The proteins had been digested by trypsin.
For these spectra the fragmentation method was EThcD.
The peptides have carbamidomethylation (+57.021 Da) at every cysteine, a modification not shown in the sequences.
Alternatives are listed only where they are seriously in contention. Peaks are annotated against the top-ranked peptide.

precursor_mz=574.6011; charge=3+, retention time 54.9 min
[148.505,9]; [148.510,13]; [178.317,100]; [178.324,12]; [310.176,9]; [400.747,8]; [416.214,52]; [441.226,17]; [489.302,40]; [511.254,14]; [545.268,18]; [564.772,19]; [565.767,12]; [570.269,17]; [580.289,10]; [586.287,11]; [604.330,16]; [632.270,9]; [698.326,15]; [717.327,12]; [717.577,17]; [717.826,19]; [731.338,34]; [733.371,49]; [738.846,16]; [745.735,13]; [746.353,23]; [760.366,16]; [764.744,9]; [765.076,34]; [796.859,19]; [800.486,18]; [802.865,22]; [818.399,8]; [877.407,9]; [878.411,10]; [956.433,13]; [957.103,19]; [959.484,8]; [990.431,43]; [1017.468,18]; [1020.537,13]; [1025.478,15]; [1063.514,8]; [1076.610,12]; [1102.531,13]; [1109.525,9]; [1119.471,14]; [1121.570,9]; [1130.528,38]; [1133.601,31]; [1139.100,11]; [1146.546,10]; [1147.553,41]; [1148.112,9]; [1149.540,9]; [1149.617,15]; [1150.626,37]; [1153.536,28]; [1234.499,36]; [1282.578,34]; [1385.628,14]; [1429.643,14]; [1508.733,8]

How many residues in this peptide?
Residues: 13.

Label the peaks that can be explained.
| m/z | ion |
|---|---|
| 310.18 | y2 |
| 441.23 | z3 |
| 489.30 | c4 |
| 570.27 | z4 |
| 586.29 | y4 |
| 604.33 | c5 |
| 698.33 | z5 |
| 733.37 | c6 |
| 746.35 | y11++ |
| 796.86 | c12++ |
| 802.87 | z12++ |
| 877.41 | y6 |
| 990.43 | z7 |
| 1025.48 | c8 |
| 1119.47 | z8 |
| 1153.54 | c9 |
| 1234.50 | z9 |
| 1282.58 | c10 |
| 1429.64 | c11 |

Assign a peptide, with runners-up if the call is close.
TEIKDEEYQEFYK [almost certain, 99%]
Apparently also in the isolation window: GDLTNMVPDGK, 2+, precursor 573.78. Ions: y4 416.21, b6 632.27, b7 731.34, y7 760.37